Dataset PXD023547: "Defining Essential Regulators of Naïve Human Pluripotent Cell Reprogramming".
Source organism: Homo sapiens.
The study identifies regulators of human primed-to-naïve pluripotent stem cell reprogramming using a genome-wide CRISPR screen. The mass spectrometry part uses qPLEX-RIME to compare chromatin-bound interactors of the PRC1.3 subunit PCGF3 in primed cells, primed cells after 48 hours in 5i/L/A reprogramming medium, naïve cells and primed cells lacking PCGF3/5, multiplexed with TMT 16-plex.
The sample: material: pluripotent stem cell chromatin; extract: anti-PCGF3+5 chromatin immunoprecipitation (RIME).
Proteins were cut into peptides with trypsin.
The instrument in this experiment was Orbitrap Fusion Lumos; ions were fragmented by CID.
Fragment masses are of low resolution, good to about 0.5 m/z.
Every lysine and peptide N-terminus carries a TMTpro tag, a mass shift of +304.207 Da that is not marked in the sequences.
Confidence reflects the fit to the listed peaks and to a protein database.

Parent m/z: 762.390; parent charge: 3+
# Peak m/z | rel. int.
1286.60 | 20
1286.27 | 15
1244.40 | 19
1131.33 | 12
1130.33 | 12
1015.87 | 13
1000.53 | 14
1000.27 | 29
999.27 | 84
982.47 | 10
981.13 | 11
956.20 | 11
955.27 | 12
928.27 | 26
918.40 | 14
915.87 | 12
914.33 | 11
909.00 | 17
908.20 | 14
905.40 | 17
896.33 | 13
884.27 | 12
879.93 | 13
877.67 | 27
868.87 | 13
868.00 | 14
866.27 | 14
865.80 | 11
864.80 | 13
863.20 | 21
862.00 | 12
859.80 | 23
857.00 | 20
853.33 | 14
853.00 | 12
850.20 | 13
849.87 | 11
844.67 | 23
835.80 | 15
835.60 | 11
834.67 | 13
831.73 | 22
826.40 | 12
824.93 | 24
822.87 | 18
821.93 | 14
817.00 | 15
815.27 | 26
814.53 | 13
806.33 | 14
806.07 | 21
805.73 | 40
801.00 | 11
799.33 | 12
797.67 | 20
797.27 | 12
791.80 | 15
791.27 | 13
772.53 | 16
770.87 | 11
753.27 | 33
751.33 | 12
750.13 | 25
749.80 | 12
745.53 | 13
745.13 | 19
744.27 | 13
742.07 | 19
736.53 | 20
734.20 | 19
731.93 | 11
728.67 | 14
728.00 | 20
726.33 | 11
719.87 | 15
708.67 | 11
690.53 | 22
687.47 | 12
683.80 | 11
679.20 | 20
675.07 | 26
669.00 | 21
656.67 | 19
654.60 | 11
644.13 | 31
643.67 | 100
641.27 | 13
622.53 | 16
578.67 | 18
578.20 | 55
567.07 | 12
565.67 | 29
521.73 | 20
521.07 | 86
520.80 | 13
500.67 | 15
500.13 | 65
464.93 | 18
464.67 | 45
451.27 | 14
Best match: AFYEILNMPNLNEEQR [99%]
Formula: C95[13C]7H158N24[15N]2O31S
Bond coverage: 7 of 15
Source protein: Immunoglobulin G-binding protein A (spa, P38507)
Peptide ends: one end was not made by the enzyme
Residues the ladder does not order: F2-E4, P9-L11, N12-R16
Marked peaks: 464.67 -> b5++ | 500.13 -> y8++ | 565.67 -> y9++ | 578.20 -> b7++ | 643.67 -> b8++ | 675.07 -> y5 | 679.20 -> y11++ | 805.73 -> b11++ | 815.27 -> b4 | 928.27 -> b5 | 955.27 -> y15++ | 999.27 -> y8 | 1000.27 -> y8 isotope | 1130.33 -> y9 | 1244.40 -> y10 | 1286.60 -> b8